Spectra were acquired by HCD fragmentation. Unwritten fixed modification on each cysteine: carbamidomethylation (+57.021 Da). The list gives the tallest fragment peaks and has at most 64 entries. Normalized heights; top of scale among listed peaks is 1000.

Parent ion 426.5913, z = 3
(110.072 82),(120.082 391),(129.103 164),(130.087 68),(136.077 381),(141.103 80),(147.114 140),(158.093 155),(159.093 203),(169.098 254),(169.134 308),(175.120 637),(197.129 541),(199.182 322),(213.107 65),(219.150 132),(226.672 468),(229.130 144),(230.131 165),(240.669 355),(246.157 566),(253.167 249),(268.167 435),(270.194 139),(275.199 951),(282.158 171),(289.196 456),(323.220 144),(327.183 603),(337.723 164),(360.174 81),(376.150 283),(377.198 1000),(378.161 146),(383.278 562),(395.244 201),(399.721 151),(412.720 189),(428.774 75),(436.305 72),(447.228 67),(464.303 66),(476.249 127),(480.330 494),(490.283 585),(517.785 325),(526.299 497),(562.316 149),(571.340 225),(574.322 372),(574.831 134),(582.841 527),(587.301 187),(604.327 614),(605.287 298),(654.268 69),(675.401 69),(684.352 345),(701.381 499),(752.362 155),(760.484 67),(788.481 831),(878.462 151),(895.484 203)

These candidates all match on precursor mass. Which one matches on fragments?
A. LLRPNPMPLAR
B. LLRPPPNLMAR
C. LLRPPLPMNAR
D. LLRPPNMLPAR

The answer is LLRPPPNLMAR, option B. Matching the b and y ions to the spectrum gives 9 for A, 16 for B, 11 for C and 11 for D.

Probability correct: 0.99
Assignments: 158.093 (y1-NH3) | 175.120 (y1) | 199.182 (a2) | 229.130 (y2-NH3) | 240.669 (b4^2+) | 246.157 (y2) | 270.194 (LR internal) | 289.196 (b5^2+) | 337.723 (b6^2+) | 360.174 (y3-NH3) | 377.198 (y3) | 383.278 (b3) | 399.721 (y7^2+) | 464.303 (LRPP internal) | 480.330 (b4) | 490.283 (y4) | 517.785 (y9-NH3^2+) | 526.299 (y9^2+) | 574.322 (y10-NH3^2+) | 582.841 (y10^2+) | 587.301 (y5-NH3) | 604.327 (y5) | 684.352 (y6-NH3) | 701.381 (y6) | 760.484 (a7) | 788.481 (b7) | 878.462 (y8-NH3) | 895.484 (y8)